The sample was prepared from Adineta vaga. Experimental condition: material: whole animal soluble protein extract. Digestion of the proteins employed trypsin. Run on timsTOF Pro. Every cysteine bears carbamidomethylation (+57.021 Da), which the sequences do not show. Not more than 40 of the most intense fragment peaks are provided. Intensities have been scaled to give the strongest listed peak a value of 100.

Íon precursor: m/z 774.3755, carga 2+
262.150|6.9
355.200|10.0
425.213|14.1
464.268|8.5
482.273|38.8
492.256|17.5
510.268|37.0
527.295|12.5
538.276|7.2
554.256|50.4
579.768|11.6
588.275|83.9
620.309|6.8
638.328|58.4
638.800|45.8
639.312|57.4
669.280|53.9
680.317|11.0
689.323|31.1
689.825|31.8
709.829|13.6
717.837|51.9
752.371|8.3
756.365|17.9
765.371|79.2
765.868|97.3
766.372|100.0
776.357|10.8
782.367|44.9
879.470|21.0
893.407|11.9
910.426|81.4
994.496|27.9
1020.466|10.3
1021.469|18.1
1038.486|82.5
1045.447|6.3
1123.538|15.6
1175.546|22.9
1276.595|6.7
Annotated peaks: 262.15: y2, 425.21: y3, 554.26: y4, 669.28: y5, 782.37: y6, 910.43: y7, 1038.49: y8, 1175.55: y9, 588.28: y9^2, 1276.60: y10, 638.80: y10^2, 689.32: y11^2, 717.84: y12^2, 510.27: b5, 638.33: b6, 879.47: b8, 994.50: b9, 1123.54: b10, 893.41: y7-NH3, 1020.47: y8-H2O, 1021.47: y8-NH3, 579.77: y9-NH3^2, 680.32: y11-H2O^2, 355.20: b4-H2O, 492.26: b5-H2O, 620.31: b6-H2O, 482.27: a5, 765.37: precursor-H2O^2, 765.87: precursor-NH3^2, 689.83: y11^2 iso1, 766.37: precursor-NH3^2 iso1
First choice: LGTTHQQIDEYSR
ID confidence: 0.99
Calculated monoisotopic mass: 1546.7376 Da; Precursor mass error: -0.7 ppm; Intensity explained: 89%; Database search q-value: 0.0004; Order not shown by the fragments: S12-R13